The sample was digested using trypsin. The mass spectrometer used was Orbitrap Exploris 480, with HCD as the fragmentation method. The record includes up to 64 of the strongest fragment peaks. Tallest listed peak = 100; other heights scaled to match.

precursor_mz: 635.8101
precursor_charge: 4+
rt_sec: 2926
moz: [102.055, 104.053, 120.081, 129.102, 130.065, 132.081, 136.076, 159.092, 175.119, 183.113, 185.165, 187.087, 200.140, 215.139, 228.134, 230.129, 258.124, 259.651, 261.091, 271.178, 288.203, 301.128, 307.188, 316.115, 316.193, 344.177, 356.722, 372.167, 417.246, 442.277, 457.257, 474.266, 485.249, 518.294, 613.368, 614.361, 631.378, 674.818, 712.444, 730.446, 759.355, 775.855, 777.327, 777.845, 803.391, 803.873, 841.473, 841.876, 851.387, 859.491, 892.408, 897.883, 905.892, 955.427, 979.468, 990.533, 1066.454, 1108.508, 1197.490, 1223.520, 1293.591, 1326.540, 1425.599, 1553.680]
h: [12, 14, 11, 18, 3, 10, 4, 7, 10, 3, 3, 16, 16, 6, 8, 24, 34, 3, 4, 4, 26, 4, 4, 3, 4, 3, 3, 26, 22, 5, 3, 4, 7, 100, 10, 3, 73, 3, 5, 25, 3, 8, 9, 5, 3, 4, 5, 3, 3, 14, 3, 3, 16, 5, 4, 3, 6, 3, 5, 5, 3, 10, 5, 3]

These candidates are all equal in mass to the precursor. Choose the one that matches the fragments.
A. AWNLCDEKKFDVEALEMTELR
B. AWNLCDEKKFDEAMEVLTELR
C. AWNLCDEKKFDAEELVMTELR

B

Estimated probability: 99%
Explained peaks:
ion	m/z
immonium E	102.055
immonium M	104.053
immonium F	120.081
immonium W	159.092
y1	175.119
NL-28 internal	200.140
LT internal	215.139
NL internal	228.134
a2	230.129
b2	258.124
y4^2	259.651
ME internal	261.091
y2-17	271.178
y2	288.203
WN internal	301.128
y5-18^2	307.188
DEA internal	316.115
y5^2	316.193
y6-18^2	356.722
b3	372.167
y3	417.246
a4	457.257
b4	485.249
y4	518.294
y5-18	613.368
y5	631.378
y6	730.446
b13^2	775.855
y7-18	841.473
y7	859.491
b15^2	905.892
b16^2	955.427
y8	990.533